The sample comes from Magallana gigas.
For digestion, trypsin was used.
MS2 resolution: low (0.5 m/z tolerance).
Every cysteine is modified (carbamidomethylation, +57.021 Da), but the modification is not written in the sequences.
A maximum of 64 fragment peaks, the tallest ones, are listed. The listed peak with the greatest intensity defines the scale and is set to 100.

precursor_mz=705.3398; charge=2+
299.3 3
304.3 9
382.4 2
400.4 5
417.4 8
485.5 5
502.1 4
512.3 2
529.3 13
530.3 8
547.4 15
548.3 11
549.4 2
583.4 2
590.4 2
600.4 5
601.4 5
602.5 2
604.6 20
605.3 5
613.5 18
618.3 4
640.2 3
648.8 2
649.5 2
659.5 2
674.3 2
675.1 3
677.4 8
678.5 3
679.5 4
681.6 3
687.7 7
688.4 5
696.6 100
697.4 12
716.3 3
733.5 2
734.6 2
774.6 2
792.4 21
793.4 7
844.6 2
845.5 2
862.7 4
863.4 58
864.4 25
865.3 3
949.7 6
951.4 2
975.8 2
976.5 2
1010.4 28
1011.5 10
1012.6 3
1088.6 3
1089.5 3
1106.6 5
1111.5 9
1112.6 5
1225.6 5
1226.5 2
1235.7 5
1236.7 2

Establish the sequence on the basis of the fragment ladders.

The precursor sits at m/z 705.3398 with charge 2+, so the neutral mass is 1408.665 Da.

The y-ion series, read from the C-terminus, with a start of 19.018 (water plus a proton):
y2 304.3: +285.3 = a gap that could be E + R, or V + W
y3 417.4: +113.1 = L/I
y4 548.3: +130.9 = M
y5 677.4: +129.1 = E
y6 792.4: +115.0 = D
y7 863.4: +71.0 = A
y8 1010.4: +147.0 = F
y9 1111.5: +101.1 = T
y10 1225.6: +114.1 = N
End of the y ladder to MH+: 184.1 = a gap that could be A + L/I, or P + S

b ions read from the N-terminal end; the starting point is a proton (1.007):
b 299.3: +298.3 = a gap that this step does not resolve
b 547.4: +248.1 = a gap that could be F + T, or M(+15.99) + T
b 618.3: +70.9 = A
b 733.5: +115.2 = D
b 1106.6: +373.1 = a gap that this step does not resolve
b 1235.7: +129.1 = E
Subtract the last b ion from the whole peptide (MH+, less water): 156.0 = R

Sequence with mass gaps: <gap 184.1>NTFADEMLER. L = Leu or Ile.

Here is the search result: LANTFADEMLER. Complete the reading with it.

The gap of 184.1 is LA, calculated 184.121.
Whole peptide: calculated 1408.666 Da, measured 1408.665.

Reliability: almost certain
Labelled peaks:
b3+ 299.3
y2+ 304.3
y3+ 417.4
b5-H2O+ 529.3
b5+ 547.4
y4+ 548.3
y4+ M+1 549.4
b6-H2O+ 600.4
b6-NH3+ 601.4
b6-NH3+ M+1 602.5
y10-H2O++ 604.6
y10++ 613.5
b6+ 618.3
y5+ 677.4
y5+ M+1 678.5
precursor-H2O++ 696.6
b7-NH3+ 716.3
b7+ 733.5
y6+ 792.4
y6+ M+1 793.4
b8-H2O+ 844.6
y7+ 863.4
y7+ M+1 864.4
b9-NH3+ 976.5
y8+ 1010.4
y8+ M+1 1011.5
b10-H2O+ 1088.6
b10-NH3+ 1089.5
b10+ 1106.6
y9+ 1111.5
y9+ M+1 1112.6
y10+ 1225.6
y10+ M+1 1226.5
b11+ 1235.7
b11+ M+1 1236.7